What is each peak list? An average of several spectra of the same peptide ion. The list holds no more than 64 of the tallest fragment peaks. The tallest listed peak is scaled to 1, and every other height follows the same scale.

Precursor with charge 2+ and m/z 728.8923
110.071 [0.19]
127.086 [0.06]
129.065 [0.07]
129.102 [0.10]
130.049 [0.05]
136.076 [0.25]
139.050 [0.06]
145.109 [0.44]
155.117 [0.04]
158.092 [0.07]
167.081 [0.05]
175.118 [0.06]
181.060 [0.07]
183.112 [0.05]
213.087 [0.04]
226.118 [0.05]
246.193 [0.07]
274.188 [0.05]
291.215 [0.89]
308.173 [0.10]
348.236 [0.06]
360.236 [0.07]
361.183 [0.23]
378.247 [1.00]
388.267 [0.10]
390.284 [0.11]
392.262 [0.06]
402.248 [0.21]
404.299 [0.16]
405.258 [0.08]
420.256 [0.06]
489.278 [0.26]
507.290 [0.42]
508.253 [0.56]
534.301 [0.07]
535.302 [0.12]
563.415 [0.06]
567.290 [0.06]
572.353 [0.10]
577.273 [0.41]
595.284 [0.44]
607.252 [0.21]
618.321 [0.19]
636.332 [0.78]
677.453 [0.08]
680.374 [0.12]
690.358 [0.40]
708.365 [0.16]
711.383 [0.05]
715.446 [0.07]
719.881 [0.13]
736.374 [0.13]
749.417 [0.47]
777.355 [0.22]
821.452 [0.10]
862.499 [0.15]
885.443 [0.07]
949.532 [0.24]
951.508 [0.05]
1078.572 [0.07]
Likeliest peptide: [+144.1021]-YAESLIEESK[+144.1021]
ID confidence: near certain
Other possibilities: -
PTMs: an iTRAQ 4-plex tag on the N-terminus and an iTRAQ 4-plex tag on K10
Elemental formula: C59[13C]6H105N13[15N]2O22
Bond coverage: 9 of 9
Order taken from the database: none
Fragment matches: 136.076 (Imm-Y) | 145.109 (whole tag) | 274.188 (y1-NH3) | 291.215 (y1) | 308.173 (b1) | 360.236 (y2-H2O) | 378.247 (y2) | 489.278 (y3-H2O) | 507.290 (y3) | 508.253 (b3) | 567.290 (a4) | 577.273 (b4-H2O) | 595.284 (b4) | 618.321 (y4-H2O) | 636.332 (y4) | 680.374 (a5) | 690.358 (b5-H2O) | 708.365 (b5) | 719.881 (parent-H2O(2+)) | 749.417 (y5) | 821.452 (b6) | 862.499 (y6) | 949.532 (y7) | 1078.572 (y8)

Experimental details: The specimen is from Plasmodium falciparum. Fragmentation method: HCD.